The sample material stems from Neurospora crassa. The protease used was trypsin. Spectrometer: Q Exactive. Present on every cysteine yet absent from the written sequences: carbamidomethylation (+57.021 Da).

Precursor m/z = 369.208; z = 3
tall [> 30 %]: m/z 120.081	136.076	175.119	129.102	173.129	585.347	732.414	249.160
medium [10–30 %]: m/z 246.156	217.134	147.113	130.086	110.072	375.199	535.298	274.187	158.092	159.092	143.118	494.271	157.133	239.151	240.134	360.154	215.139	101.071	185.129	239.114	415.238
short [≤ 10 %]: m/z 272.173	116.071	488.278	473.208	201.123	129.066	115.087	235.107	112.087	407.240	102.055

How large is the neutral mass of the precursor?
A neutral mass of 1104.602 Da follows from (m/z − 1.00728) × 3.

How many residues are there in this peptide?
9 amino acid residues.

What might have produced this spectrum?
YLPFGQKPR 99%

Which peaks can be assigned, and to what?
- 120.081: immonium F
- 136.076: immonium Y
- 175.119: y1
- 585.347: y5
- 732.414: y6
- 249.160: a2
- 158.092: y1-NH3
- 101.071: immonium Q
- 415.238: y7^2+
- 272.173: y2
- 112.087: immonium R-NH3

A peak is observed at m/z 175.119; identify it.
Ion: y1. m/z: 175.119. Corresponds to the last residue (R), charge 1+.

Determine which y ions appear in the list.
y1, y2, y5, y6 and y7.